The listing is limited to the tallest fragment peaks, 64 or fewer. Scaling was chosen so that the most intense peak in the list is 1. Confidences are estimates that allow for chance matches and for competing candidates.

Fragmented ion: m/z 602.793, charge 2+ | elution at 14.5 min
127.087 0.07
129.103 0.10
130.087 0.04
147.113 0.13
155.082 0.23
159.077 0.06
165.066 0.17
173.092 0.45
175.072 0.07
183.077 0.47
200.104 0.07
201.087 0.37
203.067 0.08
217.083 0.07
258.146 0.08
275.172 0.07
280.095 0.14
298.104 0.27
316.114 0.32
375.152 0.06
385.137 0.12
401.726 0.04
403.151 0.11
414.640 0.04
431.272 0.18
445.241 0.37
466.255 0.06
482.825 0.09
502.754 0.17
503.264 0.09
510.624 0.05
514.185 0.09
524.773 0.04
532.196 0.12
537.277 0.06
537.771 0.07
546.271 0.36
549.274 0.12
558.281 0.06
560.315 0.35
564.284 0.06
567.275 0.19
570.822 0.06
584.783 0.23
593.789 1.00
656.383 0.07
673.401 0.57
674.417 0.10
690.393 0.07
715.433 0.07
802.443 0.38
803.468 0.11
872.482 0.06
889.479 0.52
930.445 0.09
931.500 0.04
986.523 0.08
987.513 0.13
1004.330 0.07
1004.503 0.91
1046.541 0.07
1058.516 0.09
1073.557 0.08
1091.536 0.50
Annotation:
129.10,y1-H2O
130.09,y1-NH3
147.11,y1
173.09,a2
175.07,internal SD-CO
183.08,b2-H2O
201.09,b2
203.07,internal SD
217.08,internal SE
258.15,y2-NH3
275.17,y2
298.10,b3-H2O
316.11,b3
375.15,a4
385.14,b4-H2O
401.73,y6++
403.15,b4
431.27,y3
445.24,y7++
502.75,y8++
546.27,y9++
560.32,y4
593.79,p-H2O++
673.40,y5
802.44,y6
889.48,y7
1004.50,y8
1091.54,y9
Best candidate: (+42.01)-ASDSELERQK 0.99
Modifications: acetylation on the N-terminus
Molecular formula: C48H81N15O21
Calculated monoisotopic mass: 1203.5731 Da
Share of listed intensity explained: 71%
Cleavages seen: 9 of 9
Species: Homo sapiens
Neutral mass: 1203.571 Da
Residues the ladder does not order: none

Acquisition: Species of origin: Homo sapiens. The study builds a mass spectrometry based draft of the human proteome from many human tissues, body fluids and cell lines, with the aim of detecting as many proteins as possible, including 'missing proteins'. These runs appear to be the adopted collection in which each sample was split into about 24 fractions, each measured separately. Enzymatic digestion was performed using trypsin. Fragmentation = HCD.